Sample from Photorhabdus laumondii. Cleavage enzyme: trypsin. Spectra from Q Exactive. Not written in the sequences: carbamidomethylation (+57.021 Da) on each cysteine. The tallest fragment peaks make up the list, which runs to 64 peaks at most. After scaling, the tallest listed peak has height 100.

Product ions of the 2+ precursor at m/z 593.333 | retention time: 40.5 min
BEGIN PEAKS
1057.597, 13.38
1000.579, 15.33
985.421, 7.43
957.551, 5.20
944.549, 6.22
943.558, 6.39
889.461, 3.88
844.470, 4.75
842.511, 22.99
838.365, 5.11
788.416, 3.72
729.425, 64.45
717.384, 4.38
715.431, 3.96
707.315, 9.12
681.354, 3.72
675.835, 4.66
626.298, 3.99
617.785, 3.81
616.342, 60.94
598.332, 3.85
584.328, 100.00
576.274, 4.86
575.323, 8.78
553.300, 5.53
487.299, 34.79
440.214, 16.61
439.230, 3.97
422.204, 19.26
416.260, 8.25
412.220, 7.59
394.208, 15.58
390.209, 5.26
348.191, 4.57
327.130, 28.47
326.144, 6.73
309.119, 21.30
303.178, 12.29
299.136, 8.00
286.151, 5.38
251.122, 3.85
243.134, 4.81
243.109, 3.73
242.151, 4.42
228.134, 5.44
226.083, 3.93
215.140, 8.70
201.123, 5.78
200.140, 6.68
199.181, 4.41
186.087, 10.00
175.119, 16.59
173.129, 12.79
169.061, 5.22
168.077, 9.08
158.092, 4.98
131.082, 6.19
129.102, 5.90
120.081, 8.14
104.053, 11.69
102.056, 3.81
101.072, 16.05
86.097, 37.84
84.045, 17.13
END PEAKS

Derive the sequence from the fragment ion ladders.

The 2+ precursor at m/z 593.333 corresponds to a neutral mass of 1184.651 Da.

For the y series, read from the C-terminus and start from water plus a proton (19.018):
y1 175.119: +156.101 = R
y2 303.178: +128.059 = Q
y3 416.260: +113.082 = L/I
y4 487.299: +71.039 = A
y5 616.342: +129.043 = E
y6 729.425: +113.083 = L/I
y7 842.511: +113.086 = L/I
y8 943.558: +101.047 = T
y9 1000.579: +57.021 = G
y10 1057.597: +57.018 = G
Delta (MH+ - last y): 128.06 = Q

b ladder (N-terminus first), start = proton (1.007):
b2 186.087: +185.080 = possibly A + N, or G + Q
b3 243.109: +57.022 = G

This spectrum was matched to QGGTLLEAIQR, which has a computed mass of 1184.651 Da. These steps cannot tell L from I.

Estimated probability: 99%
What each peak is:
y(1) 175.119
y(2) 303.178
y(3) 416.260
y(4) 487.299
y(5) 616.342
y(6) 729.425
y(7) 842.511
y(8) 943.558
y(9) 1000.579
y(10) 1057.597
b(2) 186.087
b(3) 243.109
y(2)-NH3 286.151
y(5)-H2O 598.332
b(2)-H2O 168.077
b(2)-NH3 169.061
b(3)-NH3 226.083
b(4)-H2O 326.144
b(4)-NH3 327.130
b(5)-H2O 439.230
b(5)-NH3 440.214
b(6)-NH3 553.300
b(7)-H2O 681.354
a(1) 101.072
a(2) 158.092
p-H2O++ 584.328
TL internal 215.140
IQ internal 242.151
LE internal 243.134
imm E-H2O 84.045
imm L/I 86.097
imm E 102.056
y(8) iso1 944.549